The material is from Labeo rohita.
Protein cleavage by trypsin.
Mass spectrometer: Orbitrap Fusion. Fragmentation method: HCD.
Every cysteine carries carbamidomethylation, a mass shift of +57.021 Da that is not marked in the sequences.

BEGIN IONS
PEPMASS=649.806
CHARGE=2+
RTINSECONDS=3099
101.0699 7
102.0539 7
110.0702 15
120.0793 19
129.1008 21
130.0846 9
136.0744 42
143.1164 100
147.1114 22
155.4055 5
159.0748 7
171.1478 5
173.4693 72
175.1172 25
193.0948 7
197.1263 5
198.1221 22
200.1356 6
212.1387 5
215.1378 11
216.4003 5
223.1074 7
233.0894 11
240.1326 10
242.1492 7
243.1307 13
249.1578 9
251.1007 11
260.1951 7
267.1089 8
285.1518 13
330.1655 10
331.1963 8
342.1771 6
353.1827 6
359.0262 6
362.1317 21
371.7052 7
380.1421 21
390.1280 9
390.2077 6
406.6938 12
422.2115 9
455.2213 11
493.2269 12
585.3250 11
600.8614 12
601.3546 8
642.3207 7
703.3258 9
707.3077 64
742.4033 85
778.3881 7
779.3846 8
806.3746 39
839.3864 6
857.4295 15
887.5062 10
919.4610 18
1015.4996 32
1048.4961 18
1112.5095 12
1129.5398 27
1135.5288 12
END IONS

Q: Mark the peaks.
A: imm. Q (101.0699), imm. E (102.0539), imm. Y (136.0744), y1 (175.1172), a2 (223.1074), b2-H2O (233.0894), b2 (251.1007), VGQ internal (285.1518), SEL internal (330.1655), b3-H2O (362.1317), b3 (380.1421), b4 (493.2269), y6 (707.3077), y7 (806.3746), y8 (919.4610), y9 (1048.4961), y10 (1135.5288)

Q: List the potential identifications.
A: YSELVGQMTDR
Assignment confidence: secure

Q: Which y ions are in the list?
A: y1, y6, y7, y8, y9 and y10.

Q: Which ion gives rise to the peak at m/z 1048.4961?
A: m/z 1048.4961 is assigned as y9, that is, the last 9 residues (ELVGQMTDR), charge 1+.

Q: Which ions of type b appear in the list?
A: b2, b3 and b4.